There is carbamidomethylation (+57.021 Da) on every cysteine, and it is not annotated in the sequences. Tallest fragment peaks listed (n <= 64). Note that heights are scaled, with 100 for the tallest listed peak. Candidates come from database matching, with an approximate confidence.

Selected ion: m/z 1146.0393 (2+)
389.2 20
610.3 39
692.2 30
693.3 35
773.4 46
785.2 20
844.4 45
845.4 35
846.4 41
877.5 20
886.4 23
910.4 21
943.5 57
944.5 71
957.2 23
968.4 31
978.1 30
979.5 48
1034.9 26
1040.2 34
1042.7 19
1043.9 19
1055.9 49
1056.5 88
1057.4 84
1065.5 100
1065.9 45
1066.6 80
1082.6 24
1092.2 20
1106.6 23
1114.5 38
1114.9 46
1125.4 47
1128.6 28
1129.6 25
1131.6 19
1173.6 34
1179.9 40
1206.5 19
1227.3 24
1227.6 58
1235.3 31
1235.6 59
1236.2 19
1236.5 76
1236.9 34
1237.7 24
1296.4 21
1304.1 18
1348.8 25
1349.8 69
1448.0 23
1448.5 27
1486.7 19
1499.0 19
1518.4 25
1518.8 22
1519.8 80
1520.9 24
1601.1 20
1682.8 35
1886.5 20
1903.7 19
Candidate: (ac)-SDLDHYAVLGISTNASTDDVR, secure, 99%
Mods: acetylation on the N-terminus; Formula: C96H151N27O38; Calculated mass: 2290.0713 Da; Precursor error: -3.2 ppm; Explained intensity: 22%; Cleavages seen: 8 of 20; Protein match: enoyl-[acyl-carrier-protein] reductase (AB1Y20_017248, A0AB34JLX0); Location: 2-22; Protein's organism: Prymnesium parvum
Assignments: 1065.5 y10 | 1056.5 b9 | 1235.6 y12 | 943.5 b8 | 773.4 b6 | 844.4 b7 | 610.3 b5 | 1348.8 y13 | 1518.8 y15 | 877.5 y8 | 389.2 y3

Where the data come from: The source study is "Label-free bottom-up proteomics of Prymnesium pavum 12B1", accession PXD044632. The sample is from Prymnesium parvum. Conditions of this sample: strain: 12B1; material: lyophilized cell pellet; extract: tryptic peptides (urea/SDS lysate). Proteins were proteolysed with trypsin. Instrument: Orbitrap Fusion, CID. Fragment m/z values are accurate only to about 0.5.